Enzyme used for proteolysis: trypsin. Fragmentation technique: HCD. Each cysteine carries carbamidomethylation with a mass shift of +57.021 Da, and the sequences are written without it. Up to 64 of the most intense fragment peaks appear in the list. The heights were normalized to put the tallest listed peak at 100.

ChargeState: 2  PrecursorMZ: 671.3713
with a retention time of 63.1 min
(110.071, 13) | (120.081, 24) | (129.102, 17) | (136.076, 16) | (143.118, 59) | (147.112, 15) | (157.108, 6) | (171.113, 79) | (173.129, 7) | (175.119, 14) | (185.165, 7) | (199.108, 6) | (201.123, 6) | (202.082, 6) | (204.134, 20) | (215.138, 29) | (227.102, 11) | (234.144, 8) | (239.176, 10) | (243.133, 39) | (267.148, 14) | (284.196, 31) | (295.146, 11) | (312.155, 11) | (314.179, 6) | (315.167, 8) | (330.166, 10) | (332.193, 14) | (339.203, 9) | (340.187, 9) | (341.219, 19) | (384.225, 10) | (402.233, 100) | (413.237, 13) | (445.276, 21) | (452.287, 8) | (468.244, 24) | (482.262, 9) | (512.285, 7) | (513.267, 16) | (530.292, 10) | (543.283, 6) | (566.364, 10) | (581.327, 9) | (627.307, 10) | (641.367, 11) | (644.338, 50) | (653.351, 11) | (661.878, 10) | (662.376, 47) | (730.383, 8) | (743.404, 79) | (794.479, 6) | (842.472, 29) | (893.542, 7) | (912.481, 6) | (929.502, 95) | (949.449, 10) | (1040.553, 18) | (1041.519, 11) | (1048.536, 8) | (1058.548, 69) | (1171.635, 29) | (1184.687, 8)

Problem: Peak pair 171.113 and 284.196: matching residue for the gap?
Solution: Observed difference: 113.083. Matching residue: leucine or isoleucine (L/I). Residue mass: 113.084.

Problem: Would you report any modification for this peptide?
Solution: No modifications to list.

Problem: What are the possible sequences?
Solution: AVIESVVNQPTGK (0.99)

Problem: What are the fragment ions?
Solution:
- 129.102: y_1-H2O
- 143.118: a_2
- 147.112: y_1
- 171.113: b_2
- 199.108: int(PT)
- 204.134: y_2
- 215.138: int(IE-CO)
- 243.133: int(IE)
- 284.196: b_3
- 312.155: int(IES-H2O)
- 330.166: int(IES)
- 384.225: y_4-H2O
- 402.233: y_4
- 413.237: b_4
- 482.262: b_5-H2O
- 512.285: y_5-H2O
- 513.267: y_5-NH3
- 530.292: y_5
- 581.327: b_6-H2O
- 627.307: y_6-NH3
- 644.338: y_6
- 743.404: y_7
- 842.472: y_8
- 912.481: y_9-NH3
- 929.502: y_9
- 1041.519: y_10-NH3
- 1058.548: y_10
- 1171.635: y_11